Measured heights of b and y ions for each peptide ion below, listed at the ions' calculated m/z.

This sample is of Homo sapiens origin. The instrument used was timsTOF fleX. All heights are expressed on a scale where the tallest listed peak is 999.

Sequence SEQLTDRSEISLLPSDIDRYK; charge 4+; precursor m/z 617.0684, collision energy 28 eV
345.140 -> I=999 = b3; 458.225 -> I=500 = b4; 553.796 -> I=682 = y9++; 653.854 -> I=585 = y11++; 694.388 -> I=244 = y5; 809.415 -> I=110 = y6; 896.447 -> I=426 = y7; 917.432 -> I=280 = b8; 993.500 -> I=231 = y8; 1106.584 -> I=670 = y9
1359.675 -> I=317 = b12

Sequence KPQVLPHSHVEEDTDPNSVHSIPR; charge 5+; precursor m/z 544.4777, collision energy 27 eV
272.172 -> I=37 = y2; 354.214 -> I=53 = b3; 354.711 -> I=60 = y6++; 385.256 -> I=55 = y3; 398.227 -> I=67 = y7++; 444.259 -> I=106 = b8++; 453.282 -> I=86 = b4; 455.249 -> I=132 = y8++; 472.288 -> I=195 = y4; 503.775 -> I=999 = y9++
512.788 -> I=89 = b9++; 561.289 -> I=320 = y10++; 562.322 -> I=135 = b10++; 566.366 -> I=147 = b5; 609.347 -> I=443 = y5; 611.812 -> I=71 = y11++; 626.844 -> I=93 = b11++; 663.419 -> I=27 = b6; 669.326 -> I=77 = y12++; 691.365 -> I=200 = b12++
708.415 -> I=69 = y6; 733.847 -> I=132 = y13++; 748.878 -> I=285 = b13++; 795.447 -> I=245 = y7; 798.368 -> I=101 = y14++; 799.402 -> I=154 = b14++; 800.478 -> I=46 = b7; 847.903 -> I=47 = y15++; 856.916 -> I=88 = b15++; 887.510 -> I=55 = b8
905.442 -> I=57 = b16++; 909.490 -> I=93 = y8; 959.948 -> I=19 = y17++; 962.463 -> I=23 = b17++; 1006.543 -> I=82 = y9; 1024.569 -> I=45 = b9; 1121.570 -> I=57 = y10; 1123.637 -> I=9 = b10; 1272.628 -> I=38 = b23++; 1595.730 -> I=18 = y14

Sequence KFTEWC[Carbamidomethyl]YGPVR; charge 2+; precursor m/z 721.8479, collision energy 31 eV
751.356 -> I=474 = y6; 852.371 -> I=525 = b6; 937.435 -> I=999 = y7; 1167.525 -> I=660 = y9; 1314.594 -> I=779 = y10

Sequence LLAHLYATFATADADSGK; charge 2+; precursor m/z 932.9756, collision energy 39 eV
435.271 -> I=819 = b4; 477.230 -> I=819 = y5; 548.355 -> I=719 = b5; 663.294 -> I=480 = y7; 711.419 -> I=999 = b6; 782.456 -> I=839 = b7; 835.379 -> I=360 = y9; 883.504 -> I=659 = b8; 982.448 -> I=539 = y10; 1030.572 -> I=599 = b9
1083.495 -> I=500 = y11; 1154.532 -> I=739 = y12; 1202.657 -> I=559 = b11; 1317.596 -> I=899 = y13

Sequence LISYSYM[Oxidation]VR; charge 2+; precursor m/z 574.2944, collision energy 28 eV
564.303 -> I=87 = b5; 584.286 -> I=480 = y4; 671.318 -> I=724 = y5; 834.381 -> I=338 = y6; 921.413 -> I=999 = y7; 1034.498 -> I=307 = y8

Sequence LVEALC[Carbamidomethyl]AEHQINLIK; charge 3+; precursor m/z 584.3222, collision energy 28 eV
342.202 -> I=440 = b3; 413.239 -> I=549 = b4; 433.266 -> I=679 = y7++; 487.324 -> I=380 = y4; 533.306 -> I=869 = y9++; 600.408 -> I=490 = y5; 669.864 -> I=689 = y11++; 705.382 -> I=370 = y12++; 728.466 -> I=869 = y6; 769.903 -> I=999 = y13++
819.438 -> I=799 = y14++; 865.525 -> I=90 = y7; 994.568 -> I=509 = y8; 1065.605 -> I=470 = y9; 1151.551 -> I=100 = b10; 1225.636 -> I=400 = y10